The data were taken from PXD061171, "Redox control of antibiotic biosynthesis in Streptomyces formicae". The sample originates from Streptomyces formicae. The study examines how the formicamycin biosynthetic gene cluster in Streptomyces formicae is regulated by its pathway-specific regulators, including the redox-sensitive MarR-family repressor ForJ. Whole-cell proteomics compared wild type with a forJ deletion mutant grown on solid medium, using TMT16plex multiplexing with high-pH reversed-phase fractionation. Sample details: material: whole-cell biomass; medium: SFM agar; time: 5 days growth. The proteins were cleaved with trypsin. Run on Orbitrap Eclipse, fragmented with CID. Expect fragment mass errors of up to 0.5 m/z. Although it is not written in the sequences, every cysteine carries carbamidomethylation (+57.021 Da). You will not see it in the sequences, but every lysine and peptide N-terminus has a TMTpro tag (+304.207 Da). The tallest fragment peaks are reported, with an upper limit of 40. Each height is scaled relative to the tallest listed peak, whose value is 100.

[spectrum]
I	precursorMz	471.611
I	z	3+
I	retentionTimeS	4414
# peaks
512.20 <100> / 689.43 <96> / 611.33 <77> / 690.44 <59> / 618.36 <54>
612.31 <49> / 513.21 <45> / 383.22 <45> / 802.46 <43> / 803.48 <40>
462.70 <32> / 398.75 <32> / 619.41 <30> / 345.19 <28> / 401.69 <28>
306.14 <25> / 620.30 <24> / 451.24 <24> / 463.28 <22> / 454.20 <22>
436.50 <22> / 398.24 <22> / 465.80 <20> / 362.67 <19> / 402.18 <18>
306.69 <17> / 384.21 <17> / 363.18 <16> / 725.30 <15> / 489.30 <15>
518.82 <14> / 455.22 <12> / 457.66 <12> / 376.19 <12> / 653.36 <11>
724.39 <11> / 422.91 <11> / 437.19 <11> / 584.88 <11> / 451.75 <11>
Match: ALEALVEHAR (confident)
Formula: C56[13C]7H106N16[15N]2O18 | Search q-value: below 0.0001 | Protein match: Siderophore biosynthesis non-ribosomal peptide synthetase modules, Bacillibactin synthetase component F (KY5_0657c, A0A291Q2F5) | Residues whose order the peaks leave open: H8-R10
Identified fragments: y3 +HAR = 383.22, y4 +E = 512.20, y5 +V = 611.33, y5^2 = 306.14, y6 +L = 724.39, y6^2 = 362.67, y7^2 +A = 398.24, y8^2 +E = 462.70, b1 +A = 376.19, b2 +L = 489.30, b3 +E = 618.36, b4 +A = 689.43, b5 +L = 802.46, b5^2 = 401.69, b6^2 +V = 451.24, precursor-H2O^3 = 465.80, y4 M+1 = 513.21